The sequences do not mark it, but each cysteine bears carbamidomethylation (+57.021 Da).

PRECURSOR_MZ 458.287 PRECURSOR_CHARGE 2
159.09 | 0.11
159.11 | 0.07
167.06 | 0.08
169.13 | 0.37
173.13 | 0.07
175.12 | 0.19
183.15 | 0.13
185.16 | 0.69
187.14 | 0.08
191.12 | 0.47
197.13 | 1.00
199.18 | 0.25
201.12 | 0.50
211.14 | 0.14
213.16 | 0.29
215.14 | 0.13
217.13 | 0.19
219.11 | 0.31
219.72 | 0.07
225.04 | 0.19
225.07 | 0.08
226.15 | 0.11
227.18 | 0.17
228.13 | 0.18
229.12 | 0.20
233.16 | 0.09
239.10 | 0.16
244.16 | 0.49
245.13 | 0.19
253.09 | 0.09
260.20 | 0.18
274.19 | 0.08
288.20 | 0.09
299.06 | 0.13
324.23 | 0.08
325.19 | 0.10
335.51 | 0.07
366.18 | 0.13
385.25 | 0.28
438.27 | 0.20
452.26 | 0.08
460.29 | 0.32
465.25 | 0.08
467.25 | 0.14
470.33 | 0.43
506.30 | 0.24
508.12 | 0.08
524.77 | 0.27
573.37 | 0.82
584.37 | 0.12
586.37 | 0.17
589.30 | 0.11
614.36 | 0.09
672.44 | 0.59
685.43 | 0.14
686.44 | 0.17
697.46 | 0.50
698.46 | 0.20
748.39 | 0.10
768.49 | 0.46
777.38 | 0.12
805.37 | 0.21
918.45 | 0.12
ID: FALNPIIK 99%
PTMs: none
Elemental formula: C45H74N10O10
Theoretical neutral mass: 914.5589 Da
Cleavages seen: 5 of 7
Organism: Aquifex aeolicus
Assignments: 697.46 y6+, 191.12 a2+, 768.49 y7+, 470.33 y4+, 219.11 b2+, 260.20 y2+, 584.37 y5+

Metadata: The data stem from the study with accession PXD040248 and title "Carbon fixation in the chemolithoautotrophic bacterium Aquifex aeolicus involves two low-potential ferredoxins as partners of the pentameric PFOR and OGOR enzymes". The sample material stems from Aquifex aeolicus. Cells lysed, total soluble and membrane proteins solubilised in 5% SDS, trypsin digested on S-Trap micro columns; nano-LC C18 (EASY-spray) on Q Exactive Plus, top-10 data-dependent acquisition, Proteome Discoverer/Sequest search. Sample conditions: strain: VF5; material: cells; medium: SME mineral medium with thiosulfate under H2/CO2; time: late exponential phase; extract: total protein extract (5% SDS), S-Trap digestion. Proteins were subjected to digestion with trypsin. For these spectra the fragmentation method was HCD.